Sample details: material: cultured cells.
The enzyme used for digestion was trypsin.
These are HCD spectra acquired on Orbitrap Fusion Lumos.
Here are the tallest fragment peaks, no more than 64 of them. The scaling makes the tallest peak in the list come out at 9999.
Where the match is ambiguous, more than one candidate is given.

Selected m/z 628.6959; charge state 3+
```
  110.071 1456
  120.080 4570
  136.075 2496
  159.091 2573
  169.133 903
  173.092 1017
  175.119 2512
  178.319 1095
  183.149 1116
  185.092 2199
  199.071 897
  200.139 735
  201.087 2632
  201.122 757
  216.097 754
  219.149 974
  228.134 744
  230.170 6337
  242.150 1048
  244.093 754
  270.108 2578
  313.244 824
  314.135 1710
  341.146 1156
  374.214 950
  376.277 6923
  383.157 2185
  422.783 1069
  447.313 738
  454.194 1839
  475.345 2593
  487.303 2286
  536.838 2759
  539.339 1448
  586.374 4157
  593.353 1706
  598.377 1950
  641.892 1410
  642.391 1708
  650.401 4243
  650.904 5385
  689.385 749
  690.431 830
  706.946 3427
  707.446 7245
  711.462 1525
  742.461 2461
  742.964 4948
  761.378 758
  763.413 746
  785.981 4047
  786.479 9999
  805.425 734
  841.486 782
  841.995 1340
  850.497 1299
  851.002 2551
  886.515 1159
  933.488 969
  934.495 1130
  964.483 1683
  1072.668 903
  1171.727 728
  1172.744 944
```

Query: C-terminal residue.
Arginine (R).

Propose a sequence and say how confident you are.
{"(+42.01)-AAESALQVVEK(+229.16)LQAR": "confident"}

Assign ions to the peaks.
175.12 (y1); 185.09 (b2); 230.17 (tag ion); 314.14 (b3); 374.21 (y3); 383.16 (b4-H2O); 422.78 (y5^2); 454.19 (b5-H2O); 487.30 (y4); 536.84 (y7^2); 586.37 (y8^2); 641.89 (y9-NH3^2); 642.39 (y9-NH3^2 13C); 650.40 (y9^2); 650.90 (y9^2 13C); 706.95 (y10^2); 742.46 (y11^2); 785.98 (y12^2); 841.49 (y13-H2O^2); 842.00 (y13-NH3^2); 850.50 (y13^2); 851.00 (y13^2 13C); 1072.67 (y7); 1171.73 (y8)